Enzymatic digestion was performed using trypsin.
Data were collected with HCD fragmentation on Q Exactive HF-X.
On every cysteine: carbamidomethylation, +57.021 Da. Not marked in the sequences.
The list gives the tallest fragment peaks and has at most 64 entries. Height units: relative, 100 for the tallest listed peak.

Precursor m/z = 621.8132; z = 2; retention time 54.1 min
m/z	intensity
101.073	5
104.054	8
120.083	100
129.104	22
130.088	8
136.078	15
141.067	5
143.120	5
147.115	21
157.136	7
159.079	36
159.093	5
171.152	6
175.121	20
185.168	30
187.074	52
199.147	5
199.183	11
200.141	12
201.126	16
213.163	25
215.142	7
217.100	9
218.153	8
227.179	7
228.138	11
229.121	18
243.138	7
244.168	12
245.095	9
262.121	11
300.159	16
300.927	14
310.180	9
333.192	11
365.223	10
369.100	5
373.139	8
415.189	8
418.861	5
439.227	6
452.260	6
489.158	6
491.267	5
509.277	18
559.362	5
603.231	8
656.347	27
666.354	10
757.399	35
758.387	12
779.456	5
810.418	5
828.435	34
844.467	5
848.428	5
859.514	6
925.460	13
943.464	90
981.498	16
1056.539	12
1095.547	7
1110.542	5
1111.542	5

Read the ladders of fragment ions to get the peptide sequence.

For the precursor at m/z 621.8132 in charge state 2+, the neutral mass is 1241.612 Da.

Beginning at water plus a proton (19.018), read the y ions from the C-terminus:
y1 147.115: +128.097 = K
y2 218.153: +71.038 = A
y3 365.223: +147.070 = F
y4 452.260: +87.037 = S
y5 509.277: +57.017 = G
y6 656.347: +147.070 = F
y7 757.399: +101.052 = T
y8 828.435: +71.036 = A
y9 943.464: +115.029 = D
Subtracting the last y ion from MH+: 299.16 = maybe L/I + W; order not shown

b series read N-terminus first; origin at a proton (1.007):
b 187.074: +186.067 = maybe W, or A + D, or E + G; order not shown
b 300.159: +113.085 = L/I
b 415.189: +115.030 = D

The steps fix {186.067}LDATFGSFAK, where a mass stands for residues that they leave open. Any L could be I.

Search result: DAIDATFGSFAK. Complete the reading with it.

DA accounts for the 186.067 gap (calc. 186.064).
Calculated mass 1241.593 Da; observed 1241.612 Da.

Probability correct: 0.99
Matched peaks: 120.083 -> F immonium, 943.464 -> y9+, 187.074 -> b2+, 159.079 -> a2+, 757.399 -> y7+, 828.435 -> y8+, 656.347 -> y6+, 129.104 -> y1-H2O+, 147.115 -> y1+, 229.121 -> int ID, 509.277 -> y5+, 300.159 -> b3+, 201.126 -> y2-NH3+, 925.460 -> y9-H2O+, 200.141 -> y2-H2O+, 365.223 -> y3+, 130.088 -> y1-NH3+, 218.153 -> y2+, 415.189 -> b4+, 452.260 -> y4+, 491.267 -> y5-H2O+, 810.418 -> y8-H2O+